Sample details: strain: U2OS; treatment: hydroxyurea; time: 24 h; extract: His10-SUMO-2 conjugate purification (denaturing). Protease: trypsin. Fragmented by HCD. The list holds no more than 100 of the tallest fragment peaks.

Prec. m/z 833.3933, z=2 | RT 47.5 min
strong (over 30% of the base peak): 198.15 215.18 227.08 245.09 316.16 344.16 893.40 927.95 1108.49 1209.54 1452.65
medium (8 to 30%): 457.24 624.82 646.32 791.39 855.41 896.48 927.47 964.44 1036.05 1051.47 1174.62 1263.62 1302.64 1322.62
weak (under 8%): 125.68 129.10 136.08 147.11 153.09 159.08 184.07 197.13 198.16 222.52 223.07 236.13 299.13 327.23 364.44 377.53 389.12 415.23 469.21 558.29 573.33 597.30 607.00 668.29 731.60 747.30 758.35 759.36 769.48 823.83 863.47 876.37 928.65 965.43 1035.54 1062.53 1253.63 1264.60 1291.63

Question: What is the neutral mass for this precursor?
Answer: The neutral mass is 1664.772 Da, from (m/z − 1.00728) × 2.

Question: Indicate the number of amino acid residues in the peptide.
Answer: Residue count: 15.

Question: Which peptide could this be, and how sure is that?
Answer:
#1 [+43.0058]-SNVLTGSAPQQDYDK	0.99

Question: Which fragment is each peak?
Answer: 129.10 = y(1)-H2O, 136.08 = Imm-Y, 147.11 = y(1), 159.08 = internal-TG, 227.08 = b(2)-H2O, 245.09 = b(2), 316.16 = a(3), 344.16 = b(3), 457.24 = b(4), 469.21 = internal-PQQD, 558.29 = b(5), 597.30 = b(6)-H2O, 668.29 = y(5), 759.36 = y(14)-H2O 2+, 876.37 = y(7)-NH3, 893.40 = y(7), 964.44 = y(8), 1051.47 = y(9), 1108.49 = y(10), 1209.54 = y(11), 1322.62 = y(12)

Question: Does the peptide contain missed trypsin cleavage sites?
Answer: Missed cleavages: none.

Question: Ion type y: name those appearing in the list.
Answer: y1, y5, y7, y8, y9, y10, y11 and y12.

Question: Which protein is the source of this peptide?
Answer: Zinc finger protein 532 (ZNF532, Q9HCE3), residues 161 to 175.